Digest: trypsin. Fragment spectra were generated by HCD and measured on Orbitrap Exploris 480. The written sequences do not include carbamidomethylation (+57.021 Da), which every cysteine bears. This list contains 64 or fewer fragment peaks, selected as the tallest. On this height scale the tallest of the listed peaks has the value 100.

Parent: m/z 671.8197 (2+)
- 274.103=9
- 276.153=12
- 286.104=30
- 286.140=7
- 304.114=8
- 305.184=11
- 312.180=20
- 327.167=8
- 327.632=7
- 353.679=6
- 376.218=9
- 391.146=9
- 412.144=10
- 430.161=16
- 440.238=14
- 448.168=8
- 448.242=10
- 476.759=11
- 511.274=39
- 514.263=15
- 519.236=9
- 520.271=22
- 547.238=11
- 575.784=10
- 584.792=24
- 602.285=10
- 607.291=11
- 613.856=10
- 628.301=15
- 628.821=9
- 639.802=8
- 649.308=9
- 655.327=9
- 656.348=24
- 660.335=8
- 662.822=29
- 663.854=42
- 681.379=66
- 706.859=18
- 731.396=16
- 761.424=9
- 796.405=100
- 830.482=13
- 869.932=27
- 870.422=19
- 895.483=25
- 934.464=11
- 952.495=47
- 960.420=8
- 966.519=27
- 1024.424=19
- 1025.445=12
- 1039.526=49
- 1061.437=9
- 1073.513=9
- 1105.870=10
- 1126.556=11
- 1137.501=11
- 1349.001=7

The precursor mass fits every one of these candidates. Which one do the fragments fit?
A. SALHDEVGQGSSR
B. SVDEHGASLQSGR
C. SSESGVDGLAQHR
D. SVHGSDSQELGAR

Select C (SSESGVDGLAQHR). How many b and y ions match? 1 for A, 1 for B, 17 for C and 1 for D.

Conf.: confident
Annotation:
internal-ESG: 274.103
b3-H2O: 286.104
internal-DGL: 286.140
b3: 304.114
y2: 312.180
b4: 391.146
b5-H2O: 430.161
y3: 440.238
b5: 448.168
y8 2+: 448.242
y9 2+: 476.759
y4: 511.274
y10 2+: 520.271
b6: 547.238
y11-H2O 2+: 575.784
y11 2+: 584.792
y12 2+: 628.301
precursor-H2O 2+: 662.822
y6: 681.379
y7: 796.405
y8: 895.483
y9: 952.495
y10: 1039.526